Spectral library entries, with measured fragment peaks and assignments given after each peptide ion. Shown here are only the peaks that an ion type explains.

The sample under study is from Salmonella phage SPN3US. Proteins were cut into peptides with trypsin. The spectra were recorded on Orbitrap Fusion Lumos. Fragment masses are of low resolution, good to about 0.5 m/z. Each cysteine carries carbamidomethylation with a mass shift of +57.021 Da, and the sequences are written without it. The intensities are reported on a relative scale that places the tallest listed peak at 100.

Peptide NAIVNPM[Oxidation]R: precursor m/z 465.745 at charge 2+
632.38|100 [y5]
158.16|88 [a2]
186.14|77 [b2]
299.24|67 [b3]
533.32|52 [y4]
745.46|45 [y6]
419.27|36 [y3]
456.97|17 [p-H2O^2]
175.14|16 [y1]
282.17|14 [b3-NH3]
633.31|12 [y5 iso1]
157.11|9 [y1-H2O]
281.22|8 [b3-H2O]
402.32|7 [y3-NH3]
271.27|5 [a3]
380.28|5 [b4-H2O]
Conf.: firm

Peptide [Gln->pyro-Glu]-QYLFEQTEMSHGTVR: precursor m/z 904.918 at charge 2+
120.18|100 [imm. F]
895.83|76 [p-H2O^2]
388.22|76 [b3]
1017.53|67 [y9]
175.13|64 [y1]
358.22|55 [y3-NH3]
110.06|54 [imm. H]
916.49|44 [y8]
569.41|39 [y5]
656.34|35 [y6]
787.43|31 [y7]
432.28|31 [y4]
535.30|31 [b4]
1145.50|29 [y10]
360.21|27 [a3]
1274.63|19 [y11]
507.35|18 [a4]
359.23|18 [y3-NH3 iso1]
Conf.: firm